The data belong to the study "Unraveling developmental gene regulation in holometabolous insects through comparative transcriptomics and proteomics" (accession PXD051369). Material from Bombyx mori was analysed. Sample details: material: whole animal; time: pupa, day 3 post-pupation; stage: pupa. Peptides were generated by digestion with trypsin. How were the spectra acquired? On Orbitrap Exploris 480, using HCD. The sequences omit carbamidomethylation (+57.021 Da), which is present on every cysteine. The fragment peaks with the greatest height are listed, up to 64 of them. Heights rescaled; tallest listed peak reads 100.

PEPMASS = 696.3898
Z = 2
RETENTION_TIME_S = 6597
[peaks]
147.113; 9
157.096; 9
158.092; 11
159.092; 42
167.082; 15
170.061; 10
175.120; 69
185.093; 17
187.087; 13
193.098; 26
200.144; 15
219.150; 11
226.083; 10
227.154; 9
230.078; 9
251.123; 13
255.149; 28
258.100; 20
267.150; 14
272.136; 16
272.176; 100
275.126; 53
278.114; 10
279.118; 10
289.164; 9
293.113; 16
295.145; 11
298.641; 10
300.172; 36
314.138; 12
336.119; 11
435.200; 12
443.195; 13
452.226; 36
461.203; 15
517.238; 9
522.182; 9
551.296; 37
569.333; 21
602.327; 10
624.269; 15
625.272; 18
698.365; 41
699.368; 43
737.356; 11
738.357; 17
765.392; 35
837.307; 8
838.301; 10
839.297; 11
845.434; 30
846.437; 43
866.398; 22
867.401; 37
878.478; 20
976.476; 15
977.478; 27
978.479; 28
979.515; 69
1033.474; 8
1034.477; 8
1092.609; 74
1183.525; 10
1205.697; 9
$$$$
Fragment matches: 175.120: y1; 602.327: y5; 765.392: y6; 878.478: y7; 979.515: y8; 1092.609: y9; 1205.697: y10; 300.172: b2; 158.092: y1-NH3; 272.136: y2-H2O; 272.176: a2; 159.092: imm. W
Possible sequences:
#1 WIITIYNVVDR (confidence 99%)
Modified residues: none
Chemical formula: C66H102N16O17
Theoretical neutral mass: 1390.7609 Da
Backbone bonds with an ion: 7 of 10
Taxon: Bombyx mori
Neutral mass: 1390.765 Da